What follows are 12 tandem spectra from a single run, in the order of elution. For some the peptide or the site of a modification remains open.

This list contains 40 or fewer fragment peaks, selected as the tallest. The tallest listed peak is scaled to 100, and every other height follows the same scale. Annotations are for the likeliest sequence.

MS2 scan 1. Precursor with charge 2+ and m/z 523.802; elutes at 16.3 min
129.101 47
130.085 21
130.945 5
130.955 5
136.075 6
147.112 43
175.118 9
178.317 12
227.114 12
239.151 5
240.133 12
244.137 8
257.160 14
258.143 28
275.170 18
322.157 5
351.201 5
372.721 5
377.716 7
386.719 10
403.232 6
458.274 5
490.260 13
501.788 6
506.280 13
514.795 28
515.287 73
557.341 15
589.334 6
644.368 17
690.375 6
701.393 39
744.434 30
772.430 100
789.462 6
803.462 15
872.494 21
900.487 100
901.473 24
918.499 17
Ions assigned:
772.43	b8
900.49	b9
515.29	precursor-17^2
129.10	y1-18
147.11	y1
701.39	b7
744.43	a8
258.14	y2-17
514.80	precursor-18^2
872.49	a9
130.09	y1-17
275.17	y2
644.37	b6
557.34	b5
803.46	y8
257.16	y2-18
490.26	y5
227.11	b2-17
386.72	b8^2
244.14	b2
377.72	b8-18^2
589.33	y6
690.38	y7
403.23	y4
458.27	b4
351.20	b7^2
Best candidate: SRLTVSGAQK 98%
Bond coverage: 8 of 9

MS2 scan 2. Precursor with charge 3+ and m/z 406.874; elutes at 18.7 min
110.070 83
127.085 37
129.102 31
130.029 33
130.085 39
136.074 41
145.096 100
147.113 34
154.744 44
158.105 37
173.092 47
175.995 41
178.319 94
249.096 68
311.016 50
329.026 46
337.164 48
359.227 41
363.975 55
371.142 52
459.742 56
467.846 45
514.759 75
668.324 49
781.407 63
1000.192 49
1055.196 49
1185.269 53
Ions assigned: none made
Best candidate: no confident match

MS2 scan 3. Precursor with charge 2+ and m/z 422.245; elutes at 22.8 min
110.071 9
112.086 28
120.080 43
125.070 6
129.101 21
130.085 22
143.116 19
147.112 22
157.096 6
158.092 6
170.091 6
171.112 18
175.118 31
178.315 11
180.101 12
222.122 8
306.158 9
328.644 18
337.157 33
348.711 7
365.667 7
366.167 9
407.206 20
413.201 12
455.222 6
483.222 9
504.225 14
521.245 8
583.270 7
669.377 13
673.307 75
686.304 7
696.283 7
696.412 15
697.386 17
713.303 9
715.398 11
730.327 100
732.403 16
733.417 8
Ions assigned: none made
Best candidate: no peptide assigned

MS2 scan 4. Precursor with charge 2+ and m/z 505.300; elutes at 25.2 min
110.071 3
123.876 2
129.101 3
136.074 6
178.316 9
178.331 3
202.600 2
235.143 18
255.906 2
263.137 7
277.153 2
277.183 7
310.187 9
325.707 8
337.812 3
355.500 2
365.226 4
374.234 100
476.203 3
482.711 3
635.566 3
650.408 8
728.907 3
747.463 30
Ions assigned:
374.23	y6^2
747.46	y6
235.14	a2
325.71	y5^2
650.41	y5
277.18	y4^2
263.14	b2
136.07	immonium Y
110.07	immonium H
129.10	y1-18
Best candidate: YVPPHLRK 70%

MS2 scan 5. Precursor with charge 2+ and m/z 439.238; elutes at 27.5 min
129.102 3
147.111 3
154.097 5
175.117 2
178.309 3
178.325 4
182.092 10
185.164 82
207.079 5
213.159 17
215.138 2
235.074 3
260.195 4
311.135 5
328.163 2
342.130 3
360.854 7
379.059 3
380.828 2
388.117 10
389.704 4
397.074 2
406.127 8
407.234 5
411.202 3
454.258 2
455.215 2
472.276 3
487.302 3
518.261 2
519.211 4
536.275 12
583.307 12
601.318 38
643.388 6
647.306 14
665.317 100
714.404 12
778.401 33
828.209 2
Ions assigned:
665.32	y5
185.16	a2
601.32	y5-64
778.40	y6
213.16	b2
647.31	y5-18
536.28	y4
714.40	y6-64
388.12	internal-EEM(+15.99)-18
406.13	internal-EEM(+15.99)
407.23	y3
389.70	y6^2
260.20	y2
519.21	internal-IEEM(+15.99)
147.11	y1
472.28	y4-64
129.10	y1-18
518.26	y4-18
Best candidate: VIEEM(+15.99)IK 98%
Bond coverage: 6 of 6

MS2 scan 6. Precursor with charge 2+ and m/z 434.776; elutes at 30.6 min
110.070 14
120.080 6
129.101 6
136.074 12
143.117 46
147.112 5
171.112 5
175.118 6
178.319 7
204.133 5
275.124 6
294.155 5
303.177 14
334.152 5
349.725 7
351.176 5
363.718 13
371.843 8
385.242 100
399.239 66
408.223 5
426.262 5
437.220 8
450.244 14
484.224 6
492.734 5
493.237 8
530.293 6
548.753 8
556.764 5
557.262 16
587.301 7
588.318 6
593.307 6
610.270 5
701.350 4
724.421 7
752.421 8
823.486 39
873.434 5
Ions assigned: none made
Best candidate: none found

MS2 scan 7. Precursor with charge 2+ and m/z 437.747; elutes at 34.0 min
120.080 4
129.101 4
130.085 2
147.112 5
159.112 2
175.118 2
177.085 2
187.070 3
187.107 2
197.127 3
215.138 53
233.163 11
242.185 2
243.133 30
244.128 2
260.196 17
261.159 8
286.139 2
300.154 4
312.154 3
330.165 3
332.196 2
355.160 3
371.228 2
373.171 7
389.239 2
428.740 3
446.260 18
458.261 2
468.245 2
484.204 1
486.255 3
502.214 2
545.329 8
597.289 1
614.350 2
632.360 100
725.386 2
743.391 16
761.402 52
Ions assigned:
632.36	y6
215.14	a2
761.40	y7
243.13	b2
446.26	y4
260.20	y2
743.39	y7-18
545.33	y5
373.17	internal-ESVG
147.11	y1
129.10	y1-18
300.15	internal-GEL
187.07	internal-GE
428.74	precursor-18^2
486.26	b5
312.15	b3-18
330.17	b3
130.09	y1-17
187.11	internal-SV
614.35	y6-18
159.11	internal-SV-28
458.26	a5
371.23	y3-18
389.24	y3
468.25	b5-18
244.13	internal-SVG
286.14	internal-VGE
242.19	y2-18
597.29	b6-18
Best candidate: IESVGELK 99%
Bond coverage: 7 of 7

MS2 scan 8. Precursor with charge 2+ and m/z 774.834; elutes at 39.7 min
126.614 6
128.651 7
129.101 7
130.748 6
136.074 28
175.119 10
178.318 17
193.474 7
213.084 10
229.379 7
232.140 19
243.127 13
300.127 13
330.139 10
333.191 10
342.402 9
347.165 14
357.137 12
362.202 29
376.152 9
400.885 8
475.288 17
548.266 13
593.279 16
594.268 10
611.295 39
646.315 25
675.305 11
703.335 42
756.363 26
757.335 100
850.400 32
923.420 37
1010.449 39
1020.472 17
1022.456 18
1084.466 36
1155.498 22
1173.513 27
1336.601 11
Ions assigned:
703.34	y7
1084.47	y10
850.40	y8
136.07	immonium Y
646.32	y6
1155.50	y11
1020.47	y10-64
347.17	y3
330.14	y3-17
175.12	y1
213.08	b2-18
376.15	b3-18
Best candidate: ETYASM(+15.99)FGPTTGDR 99%
Bond coverage: 7 of 13

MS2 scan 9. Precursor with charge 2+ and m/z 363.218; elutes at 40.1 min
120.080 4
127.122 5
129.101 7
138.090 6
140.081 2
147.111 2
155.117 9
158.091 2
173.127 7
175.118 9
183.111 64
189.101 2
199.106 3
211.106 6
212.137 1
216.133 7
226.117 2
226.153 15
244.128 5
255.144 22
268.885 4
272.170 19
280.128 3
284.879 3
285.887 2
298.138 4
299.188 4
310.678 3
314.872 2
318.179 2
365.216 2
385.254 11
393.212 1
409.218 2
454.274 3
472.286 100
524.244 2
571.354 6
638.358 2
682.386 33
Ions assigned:
472.29	y4
255.14	y2-17
272.17	y2
226.15	a3
175.12	y1
571.35	y5
454.27	y4-18
158.09	y1-17
Best candidate: GPVLSPR 60%

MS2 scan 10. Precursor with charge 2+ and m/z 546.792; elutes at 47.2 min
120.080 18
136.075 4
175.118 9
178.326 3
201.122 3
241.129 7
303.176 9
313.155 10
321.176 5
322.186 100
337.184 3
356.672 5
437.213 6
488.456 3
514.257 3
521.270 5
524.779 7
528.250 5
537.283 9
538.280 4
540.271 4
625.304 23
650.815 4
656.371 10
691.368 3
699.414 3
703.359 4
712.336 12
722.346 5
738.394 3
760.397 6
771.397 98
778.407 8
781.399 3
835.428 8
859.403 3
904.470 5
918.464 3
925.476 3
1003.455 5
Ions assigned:
322.19	y2
771.40	b7
120.08	immonium F
656.37	b6
175.12	y1
835.43	y7
241.13	b2-17
437.21	y3
722.35	y6
538.28	precursor-17^2
918.46	b8
Best candidate: TRLGLDDFR 85%
Bond coverage: 5 of 8

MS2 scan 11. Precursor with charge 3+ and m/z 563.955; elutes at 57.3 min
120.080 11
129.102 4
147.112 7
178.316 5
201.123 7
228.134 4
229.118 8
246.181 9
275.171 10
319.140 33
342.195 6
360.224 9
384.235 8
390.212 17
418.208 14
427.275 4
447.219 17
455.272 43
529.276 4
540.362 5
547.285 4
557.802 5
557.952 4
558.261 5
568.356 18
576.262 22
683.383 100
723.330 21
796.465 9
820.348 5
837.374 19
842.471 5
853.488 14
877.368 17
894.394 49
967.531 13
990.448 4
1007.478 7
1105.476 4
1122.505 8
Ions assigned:
683.38	b7
894.39	y9
455.27	b5
319.14	internal-GNF
576.26	y6
723.33	y7
837.37	y8
568.36	b6
447.22	y5
877.37	y9-17
853.49	b9
967.53	b10
120.08	immonium F
275.17	y3
796.47	b8
229.12	internal-ID
384.24	b4
1122.51	y11
147.11	y1
201.12	y2-17
1007.48	y10
342.20	b7^2
540.36	a6
820.35	y8-17
557.80	b11^2
228.13	internal-AGV
990.45	y10-17
427.28	a5
1105.48	y11-17
557.95	precursor-18^3
129.10	y1-18
Best candidate: RAGVAIDLGNFEGDGAK 90%
Bond coverage: 11 of 16

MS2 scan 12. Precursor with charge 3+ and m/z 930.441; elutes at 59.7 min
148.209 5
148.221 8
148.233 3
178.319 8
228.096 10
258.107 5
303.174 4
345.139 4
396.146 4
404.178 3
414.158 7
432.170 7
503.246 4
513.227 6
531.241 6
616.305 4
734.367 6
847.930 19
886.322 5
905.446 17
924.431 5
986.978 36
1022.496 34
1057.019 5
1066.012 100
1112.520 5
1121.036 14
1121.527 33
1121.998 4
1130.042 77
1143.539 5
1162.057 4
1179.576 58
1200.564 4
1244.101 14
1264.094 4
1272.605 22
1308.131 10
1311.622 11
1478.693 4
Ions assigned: none made
Best candidate: unknown

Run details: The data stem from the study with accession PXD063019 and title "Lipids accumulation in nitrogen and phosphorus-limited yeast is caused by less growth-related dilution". Organisms in this study: Yarrowia lipolytica and Rhodotorula toruloides. The sample: strain: IFO0880; material: cells; method: label-free data-dependent acquisition, Orbitrap Fusion Lumos. Digestion was done with trypsin. Fragmentation was done with HCD.